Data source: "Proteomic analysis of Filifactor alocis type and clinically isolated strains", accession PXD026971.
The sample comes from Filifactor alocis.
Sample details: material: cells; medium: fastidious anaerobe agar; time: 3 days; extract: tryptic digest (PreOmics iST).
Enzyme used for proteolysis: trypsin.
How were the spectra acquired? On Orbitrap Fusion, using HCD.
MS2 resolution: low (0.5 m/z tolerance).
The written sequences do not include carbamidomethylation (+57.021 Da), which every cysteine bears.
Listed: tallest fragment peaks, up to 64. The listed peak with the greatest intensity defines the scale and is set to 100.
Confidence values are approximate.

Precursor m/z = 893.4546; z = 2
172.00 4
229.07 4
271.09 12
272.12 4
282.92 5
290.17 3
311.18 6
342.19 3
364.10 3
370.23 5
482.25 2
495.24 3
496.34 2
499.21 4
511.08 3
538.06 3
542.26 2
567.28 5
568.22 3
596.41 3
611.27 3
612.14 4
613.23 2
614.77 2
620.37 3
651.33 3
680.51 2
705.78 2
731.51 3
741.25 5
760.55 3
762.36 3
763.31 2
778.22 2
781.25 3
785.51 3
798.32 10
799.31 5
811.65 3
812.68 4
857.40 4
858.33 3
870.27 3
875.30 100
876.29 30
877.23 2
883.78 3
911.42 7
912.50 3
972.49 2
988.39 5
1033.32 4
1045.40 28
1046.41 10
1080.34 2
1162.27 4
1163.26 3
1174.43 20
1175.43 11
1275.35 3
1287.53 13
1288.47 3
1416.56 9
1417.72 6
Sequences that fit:
#1 GNVVELEGIPGTSAATDR [confident, 99%]
Modified residues: none
Mass error: +2.3 ppm
Intensity explained: 73%
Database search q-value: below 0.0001
From protein: Sugar-binding domain protein (HMPREF0389_00295, D6GRT9)
Residues: 160-177
Measured neutral mass: 1784.895 Da
Peak assignments: b2 = 172.00, b3 = 271.09, y2 = 290.17, a4 = 342.19, b4 = 370.23, b5-NH3 = 482.25, b5 = 499.21, b6 = 612.14, b7 = 741.25, y8 = 778.22, b8-NH3 = 781.25, b8 = 798.32, b8 iso1 = 799.31, y9-H2O = 857.40, y9 = 875.30, y9 iso1 = 876.29, b9 = 911.42, b9 iso1 = 912.50, y10 = 988.39, y11 = 1045.40, y11 iso1 = 1046.41, y12 = 1174.43, y12 iso1 = 1175.43, y13 = 1287.53, y13 iso1 = 1288.47, y14 = 1416.56, y14 iso1 = 1417.72